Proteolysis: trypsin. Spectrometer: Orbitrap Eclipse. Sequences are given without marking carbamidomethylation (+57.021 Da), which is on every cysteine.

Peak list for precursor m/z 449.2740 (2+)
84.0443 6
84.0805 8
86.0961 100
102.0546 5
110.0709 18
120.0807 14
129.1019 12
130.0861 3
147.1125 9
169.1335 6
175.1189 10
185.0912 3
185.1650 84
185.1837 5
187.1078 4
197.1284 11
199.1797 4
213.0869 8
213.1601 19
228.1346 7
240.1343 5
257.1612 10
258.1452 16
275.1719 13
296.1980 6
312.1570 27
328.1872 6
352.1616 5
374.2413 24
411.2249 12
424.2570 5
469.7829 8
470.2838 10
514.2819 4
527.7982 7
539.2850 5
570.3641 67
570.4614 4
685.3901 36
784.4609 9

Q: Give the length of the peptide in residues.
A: 8 amino acid residues.

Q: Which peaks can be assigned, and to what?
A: 86.0961: L/I immonium; 185.1650: a2; 570.3641: y5; 685.3901: y6; 312.1570: VDP internal; 374.2413: y3; 213.1601: b2; 258.1452: y2-NH3; 275.1719: y2; 129.1019: y1-H2O; 411.2249: VDPV internal; 197.1284: PV internal; 257.1612: y2-H2O; 784.4609: y7; 147.1125: y1; 213.0869: DP internal; 84.0805: K-NH3 immonium; 228.1346: VQ internal; 169.1335: PV-CO internal; 84.0443: Q-NH3 immonium; 328.1872: b3; 296.1980: PVV internal; 424.2570: PVVQ internal; 185.0912: DP-CO internal; 130.0861: y1-NH3

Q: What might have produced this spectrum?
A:
- LVDPVVQK, 99%

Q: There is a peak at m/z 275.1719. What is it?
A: The peak at m/z 275.1719 comes from y2, that is, the last 2 residues (QK), charge 1+.

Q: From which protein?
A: Glycerophosphodiester phosphodiesterase family protein (TGME49_263270, S8F860), residues 652 to 659.

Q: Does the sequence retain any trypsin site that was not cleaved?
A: It has none.